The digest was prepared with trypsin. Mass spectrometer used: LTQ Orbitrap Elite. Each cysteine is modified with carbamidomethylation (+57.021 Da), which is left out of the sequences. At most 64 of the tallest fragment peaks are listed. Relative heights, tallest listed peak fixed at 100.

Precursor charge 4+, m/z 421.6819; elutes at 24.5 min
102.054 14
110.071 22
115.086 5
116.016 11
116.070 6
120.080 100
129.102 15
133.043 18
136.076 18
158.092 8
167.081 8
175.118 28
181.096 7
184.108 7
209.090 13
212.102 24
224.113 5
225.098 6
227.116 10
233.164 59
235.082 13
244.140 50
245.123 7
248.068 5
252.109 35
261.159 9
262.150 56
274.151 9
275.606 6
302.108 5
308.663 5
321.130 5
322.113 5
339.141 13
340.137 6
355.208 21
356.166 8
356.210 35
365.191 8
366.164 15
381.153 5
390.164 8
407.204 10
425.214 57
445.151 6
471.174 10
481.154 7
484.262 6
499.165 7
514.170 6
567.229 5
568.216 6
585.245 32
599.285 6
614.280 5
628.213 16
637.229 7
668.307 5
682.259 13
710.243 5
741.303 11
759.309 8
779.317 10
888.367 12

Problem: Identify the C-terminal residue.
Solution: R, arginine.

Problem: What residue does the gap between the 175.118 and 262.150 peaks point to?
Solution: A residue mass of 87.032, that of serine (S), matches the observed gap of 87.032.

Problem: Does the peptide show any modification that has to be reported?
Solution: No, there is none to report.

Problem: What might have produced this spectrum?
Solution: FINHSCEPNCYSR [99%]

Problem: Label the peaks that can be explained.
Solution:
| m/z | ion |
|---|---|
| 120.080 | immonium F |
| 233.164 | a2+ |
| 425.214 | y3+ |
| 262.150 | y2+ |
| 244.140 | y2-H2O+ |
| 252.109 | internal NH |
| 585.245 | y4+ |
| 175.118 | y1+ |
| 212.102 | internal PN |
| 110.071 | immonium H |
| 136.076 | immonium Y |
| 133.043 | immonium C(cam) |
| 102.054 | immonium E |
| 682.259 | y5-NH3+ |
| 339.141 | internal NHS |
| 888.367 | b7+ |
| 741.303 | b6-H2O+ |
| 779.317 | y6-NH3+ |
| 407.204 | y3-H2O+ |
| 261.159 | b2+ |
| 390.164 | y6-NH3++ |
| 365.191 | internal INH |
| 158.092 | y1-NH3+ |
| 759.309 | b6+ |
| 184.108 | internal PN-CO |
| 245.123 | y2-NH3+ |
| 568.216 | y4-NH3+ |
| 599.285 | b5+ |
| 225.098 | internal HS |
| 514.170 | internal HSCE |
| 567.229 | y4-H2O+ |
| 248.068 | internal SC |
| 224.113 | internal NH-CO |
| 321.130 | internal NHS-H2O |